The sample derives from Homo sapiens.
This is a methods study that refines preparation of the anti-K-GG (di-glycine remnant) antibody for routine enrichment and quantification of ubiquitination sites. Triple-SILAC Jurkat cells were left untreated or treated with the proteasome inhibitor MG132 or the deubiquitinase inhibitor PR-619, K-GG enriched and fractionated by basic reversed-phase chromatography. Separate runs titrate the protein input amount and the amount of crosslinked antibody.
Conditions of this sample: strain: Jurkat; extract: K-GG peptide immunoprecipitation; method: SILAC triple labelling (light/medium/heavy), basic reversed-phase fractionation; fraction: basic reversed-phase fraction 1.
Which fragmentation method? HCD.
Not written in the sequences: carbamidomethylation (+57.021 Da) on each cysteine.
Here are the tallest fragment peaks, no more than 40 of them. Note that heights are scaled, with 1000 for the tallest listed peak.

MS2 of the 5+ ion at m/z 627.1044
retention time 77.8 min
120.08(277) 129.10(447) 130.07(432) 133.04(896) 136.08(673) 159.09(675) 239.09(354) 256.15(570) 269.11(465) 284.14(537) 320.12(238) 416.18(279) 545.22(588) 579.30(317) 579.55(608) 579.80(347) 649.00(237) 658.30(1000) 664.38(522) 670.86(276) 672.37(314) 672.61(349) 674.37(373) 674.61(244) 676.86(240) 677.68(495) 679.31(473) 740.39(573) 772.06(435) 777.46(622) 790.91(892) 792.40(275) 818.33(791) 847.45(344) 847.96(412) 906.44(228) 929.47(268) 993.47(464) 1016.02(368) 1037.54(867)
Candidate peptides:
1) MHFEICPWSSYLTGAWKPDTEHAVIR | very likely, 90%
PTMs: only the fixed ones
Elemental formula: C143H207N37O39S2
Mass error: +2.0 ppm
Intensity explained: 59%
Protein: Adenosine deaminase (ADA, P00813)
Residues: 257-282
Protein's organism: Homo sapiens
Observed mass: 3130.486 Da
Residues the ladder does not order: M1-H2, P7-W8, S9-Y11, G14-K17, P18-R26
Assigned peaks:
y9	1037.54
y13^2+	740.39
y14^2+	790.91
y15^2+	847.45
y18^2+	1016.02
y18^3+	677.68
y20^3+	772.06
b2	269.11
b3	416.18
b4	545.22
b5	658.30
b6	818.33
internal PW-CO	256.15
internal PW	284.14
imm F	120.08
imm C(cam)	133.04
imm Y	136.08
imm W	159.09
y15^2+ iso1	847.96